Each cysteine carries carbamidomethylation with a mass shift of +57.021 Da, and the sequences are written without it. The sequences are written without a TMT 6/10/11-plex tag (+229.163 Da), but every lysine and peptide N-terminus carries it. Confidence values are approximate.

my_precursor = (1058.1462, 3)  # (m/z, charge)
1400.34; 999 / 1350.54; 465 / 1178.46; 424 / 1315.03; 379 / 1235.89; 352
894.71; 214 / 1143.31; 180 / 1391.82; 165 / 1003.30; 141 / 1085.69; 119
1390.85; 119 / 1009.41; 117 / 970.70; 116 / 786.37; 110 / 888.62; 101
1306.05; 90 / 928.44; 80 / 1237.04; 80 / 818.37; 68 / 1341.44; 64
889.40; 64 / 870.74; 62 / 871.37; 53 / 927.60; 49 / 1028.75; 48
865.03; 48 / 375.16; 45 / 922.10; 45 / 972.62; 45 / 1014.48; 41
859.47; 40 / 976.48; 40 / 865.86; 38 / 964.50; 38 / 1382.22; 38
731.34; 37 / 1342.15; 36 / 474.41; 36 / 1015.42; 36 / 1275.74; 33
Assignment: DNLTLWTSDNADNNHDNNADGTAVQDL, probability 90%
Mods: only the fixed ones
Calculated mass: 3171.4180 Da
Precursor error: -0.4 ppm
Bond coverage: 11 of 26
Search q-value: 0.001
Source protein: 14-3-3 domain-containing protein (PECAL_4P08610, A0A8J2SJV0)
Position in protein: 225-251
Protein's organism: Pelagomonas calceolata
Precursor neutral mass: 3171.417 Da
Order not fixed by the main ion series: D1-L5, T7-D9, N10-H15, N18-A19, G21-T22, Q25-L27
Peaks accounted for:
375.16	y3
474.41	y4
786.37	b5
818.37	y8
871.37	y9-18
970.70	b15^2
972.62	b6
1003.30	y10
1028.75	b16^2
1085.69	b17^2
1178.46	b19^2
1235.89	b20^2
1275.74	b9
1306.05	b22-17^2 or b22-18^2
1315.03	b22^2
1350.54	b23^2
1390.85	b24-18^2

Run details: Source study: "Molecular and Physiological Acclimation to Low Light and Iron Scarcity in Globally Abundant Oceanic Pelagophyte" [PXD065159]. Organism of origin: Pelagomonas calceolata. Cleavage enzyme: trypsin. The spectra come from LTQ Orbitrap Velos, and fragmentation was by CID. The fragment scans are low resolution (about ±0.5 m/z).